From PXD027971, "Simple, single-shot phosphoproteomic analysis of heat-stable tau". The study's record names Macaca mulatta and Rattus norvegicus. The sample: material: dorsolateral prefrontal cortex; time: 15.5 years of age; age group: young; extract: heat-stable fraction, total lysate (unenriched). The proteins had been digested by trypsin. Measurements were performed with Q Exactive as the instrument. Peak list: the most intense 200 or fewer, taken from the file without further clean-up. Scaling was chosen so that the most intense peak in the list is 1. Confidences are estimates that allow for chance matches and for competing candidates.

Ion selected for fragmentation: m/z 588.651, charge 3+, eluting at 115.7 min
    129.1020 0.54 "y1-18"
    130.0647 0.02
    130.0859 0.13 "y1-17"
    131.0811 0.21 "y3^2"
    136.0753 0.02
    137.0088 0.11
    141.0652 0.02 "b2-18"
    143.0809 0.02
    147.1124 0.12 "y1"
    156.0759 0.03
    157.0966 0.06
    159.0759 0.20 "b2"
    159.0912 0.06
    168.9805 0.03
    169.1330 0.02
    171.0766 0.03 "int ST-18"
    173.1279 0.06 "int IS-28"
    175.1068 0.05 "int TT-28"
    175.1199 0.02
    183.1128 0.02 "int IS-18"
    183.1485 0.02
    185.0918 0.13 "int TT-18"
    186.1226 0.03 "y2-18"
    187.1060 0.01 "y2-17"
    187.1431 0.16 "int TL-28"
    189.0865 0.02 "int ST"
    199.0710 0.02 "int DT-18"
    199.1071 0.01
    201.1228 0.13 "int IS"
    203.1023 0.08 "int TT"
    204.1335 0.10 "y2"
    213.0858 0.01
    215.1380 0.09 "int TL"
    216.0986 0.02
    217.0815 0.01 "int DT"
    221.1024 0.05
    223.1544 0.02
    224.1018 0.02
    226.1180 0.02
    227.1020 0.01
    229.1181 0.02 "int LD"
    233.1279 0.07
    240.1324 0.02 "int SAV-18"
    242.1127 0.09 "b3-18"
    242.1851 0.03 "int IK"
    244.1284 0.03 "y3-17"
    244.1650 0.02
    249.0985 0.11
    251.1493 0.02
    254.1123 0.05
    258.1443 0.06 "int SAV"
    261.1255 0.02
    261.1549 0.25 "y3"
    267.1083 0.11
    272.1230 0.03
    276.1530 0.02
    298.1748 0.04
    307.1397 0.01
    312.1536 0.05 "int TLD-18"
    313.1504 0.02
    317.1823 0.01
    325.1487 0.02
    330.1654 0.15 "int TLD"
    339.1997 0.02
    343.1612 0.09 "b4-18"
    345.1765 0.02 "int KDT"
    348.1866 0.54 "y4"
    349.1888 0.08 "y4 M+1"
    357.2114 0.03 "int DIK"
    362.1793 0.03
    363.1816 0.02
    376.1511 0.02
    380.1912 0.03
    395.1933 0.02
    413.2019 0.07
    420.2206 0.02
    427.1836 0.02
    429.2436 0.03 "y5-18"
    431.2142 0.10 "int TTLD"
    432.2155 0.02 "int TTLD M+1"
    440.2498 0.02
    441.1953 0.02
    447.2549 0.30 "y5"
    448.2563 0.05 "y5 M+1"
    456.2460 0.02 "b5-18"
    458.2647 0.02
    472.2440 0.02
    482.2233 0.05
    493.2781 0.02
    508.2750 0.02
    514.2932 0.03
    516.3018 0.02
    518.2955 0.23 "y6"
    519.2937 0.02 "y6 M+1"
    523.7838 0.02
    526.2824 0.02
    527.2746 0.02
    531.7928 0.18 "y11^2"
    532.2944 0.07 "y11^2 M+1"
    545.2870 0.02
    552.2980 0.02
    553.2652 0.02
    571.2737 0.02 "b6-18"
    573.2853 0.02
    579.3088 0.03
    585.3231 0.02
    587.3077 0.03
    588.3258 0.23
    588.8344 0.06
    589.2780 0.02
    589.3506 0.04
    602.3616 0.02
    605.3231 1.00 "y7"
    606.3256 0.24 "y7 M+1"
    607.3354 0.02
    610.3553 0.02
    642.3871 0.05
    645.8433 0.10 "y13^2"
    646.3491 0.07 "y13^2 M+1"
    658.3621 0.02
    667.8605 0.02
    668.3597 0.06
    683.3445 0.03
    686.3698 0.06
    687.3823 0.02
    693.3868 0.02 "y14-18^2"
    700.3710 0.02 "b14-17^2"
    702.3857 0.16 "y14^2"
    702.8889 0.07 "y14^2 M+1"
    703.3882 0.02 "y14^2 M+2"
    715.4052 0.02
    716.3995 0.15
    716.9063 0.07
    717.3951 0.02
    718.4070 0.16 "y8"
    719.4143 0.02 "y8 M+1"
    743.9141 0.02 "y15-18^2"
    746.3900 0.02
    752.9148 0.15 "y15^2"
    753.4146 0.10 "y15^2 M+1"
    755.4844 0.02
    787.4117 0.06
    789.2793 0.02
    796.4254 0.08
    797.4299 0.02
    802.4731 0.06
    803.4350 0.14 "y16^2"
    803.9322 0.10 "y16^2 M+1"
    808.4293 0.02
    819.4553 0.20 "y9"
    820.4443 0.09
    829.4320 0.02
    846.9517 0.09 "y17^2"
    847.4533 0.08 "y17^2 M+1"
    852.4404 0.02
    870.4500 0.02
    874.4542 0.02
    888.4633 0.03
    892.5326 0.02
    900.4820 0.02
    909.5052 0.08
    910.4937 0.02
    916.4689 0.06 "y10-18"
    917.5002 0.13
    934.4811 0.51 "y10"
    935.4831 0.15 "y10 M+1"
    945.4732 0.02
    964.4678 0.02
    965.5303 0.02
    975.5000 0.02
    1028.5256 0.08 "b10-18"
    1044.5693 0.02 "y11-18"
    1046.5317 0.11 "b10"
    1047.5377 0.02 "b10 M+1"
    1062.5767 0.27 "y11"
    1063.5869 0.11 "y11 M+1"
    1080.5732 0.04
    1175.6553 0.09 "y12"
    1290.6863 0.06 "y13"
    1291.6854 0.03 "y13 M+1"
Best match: ASTTLDIKDTISAVSGGK (99%)
Modified residues: none
Elemental formula: C74H130N20O29
Calculated monoisotopic mass: 1762.9313 Da
Matched intensity: 71%
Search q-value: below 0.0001